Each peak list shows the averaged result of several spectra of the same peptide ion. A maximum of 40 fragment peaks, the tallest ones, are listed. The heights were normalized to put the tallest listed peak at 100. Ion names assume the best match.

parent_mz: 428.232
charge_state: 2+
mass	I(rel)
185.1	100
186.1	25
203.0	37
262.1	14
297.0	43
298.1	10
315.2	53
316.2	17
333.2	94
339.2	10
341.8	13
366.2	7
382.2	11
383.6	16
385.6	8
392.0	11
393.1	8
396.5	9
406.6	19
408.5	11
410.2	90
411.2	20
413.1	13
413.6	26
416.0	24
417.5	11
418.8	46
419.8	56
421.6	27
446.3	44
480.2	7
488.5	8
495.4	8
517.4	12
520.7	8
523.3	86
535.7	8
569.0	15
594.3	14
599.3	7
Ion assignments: {"333.2": "y3", "410.2": "b4", "523.3": "b5", "446.3": "y4", "411.2": "b4 isotope", "262.1": "y2", "594.3": "b6", "517.4": "y5", "339.2": "b3"}
Peptide call: Q(pyro)LNAIADK [0.98]
PTMs: cyclisation to pyroglutamate on Q1; Molecular formula: C37H62N10O13; Calculated mass: 854.4498 Da; Bonds covered: 4 of 7; Species: Schizosaccharomyces pombe; Order not shown by the fragments: Q1-N3, D7-K8

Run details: The sample comes from Schizosaccharomyces pombe. For these spectra the fragmentation method was CID. Low-resolution MS/MS; allow 0.5 m/z on fragment masses.